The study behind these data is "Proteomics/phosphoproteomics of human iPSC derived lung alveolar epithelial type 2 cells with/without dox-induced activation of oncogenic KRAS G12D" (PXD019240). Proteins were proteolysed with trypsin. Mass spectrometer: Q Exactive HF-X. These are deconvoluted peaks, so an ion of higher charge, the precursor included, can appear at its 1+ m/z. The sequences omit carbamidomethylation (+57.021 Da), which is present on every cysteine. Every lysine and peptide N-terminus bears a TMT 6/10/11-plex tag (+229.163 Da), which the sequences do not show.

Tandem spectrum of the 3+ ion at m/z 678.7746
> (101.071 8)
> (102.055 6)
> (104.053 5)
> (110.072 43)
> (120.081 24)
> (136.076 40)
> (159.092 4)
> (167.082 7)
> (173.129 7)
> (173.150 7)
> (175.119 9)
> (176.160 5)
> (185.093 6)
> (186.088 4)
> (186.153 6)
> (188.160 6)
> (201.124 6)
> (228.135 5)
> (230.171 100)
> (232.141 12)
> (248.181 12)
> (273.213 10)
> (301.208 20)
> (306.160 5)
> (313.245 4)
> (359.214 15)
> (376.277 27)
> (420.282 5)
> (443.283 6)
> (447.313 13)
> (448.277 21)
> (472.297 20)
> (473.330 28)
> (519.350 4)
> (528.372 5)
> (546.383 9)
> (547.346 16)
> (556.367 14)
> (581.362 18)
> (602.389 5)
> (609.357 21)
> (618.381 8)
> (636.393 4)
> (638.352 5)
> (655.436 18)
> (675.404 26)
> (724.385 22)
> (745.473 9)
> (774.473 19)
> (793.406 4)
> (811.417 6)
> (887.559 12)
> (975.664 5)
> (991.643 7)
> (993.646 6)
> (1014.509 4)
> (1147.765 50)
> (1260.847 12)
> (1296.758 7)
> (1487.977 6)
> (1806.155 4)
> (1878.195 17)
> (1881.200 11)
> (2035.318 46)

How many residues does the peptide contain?
Number of residues: 13.

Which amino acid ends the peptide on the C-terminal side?
Lysine, K.

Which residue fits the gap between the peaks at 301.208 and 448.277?
Gap: 147.069 | Match: phenylalanine (F) | Residue mass: 147.068

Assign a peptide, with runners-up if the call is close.
AFVAGVLPFKVAK
Conf.: 0.99
Also possible: none in contention

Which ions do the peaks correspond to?
y1 (376.277), y2 (447.313), y3 (546.383), y6 (1147.765), y7 (1260.847), y10 (1487.977), b1 (301.208), b2 (448.277), b3 (547.346), b4 (618.381), b5 (675.404), b6 (774.473), b7 (887.559), y3-H2O (528.372), a1 (273.213), a2 (420.282), a3 (519.350), internal VAG (228.135), internal PFK (602.389), imm F (120.081), cleaved tag (230.171)

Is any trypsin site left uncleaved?
Cleavage was missed after K10, for a total of 1.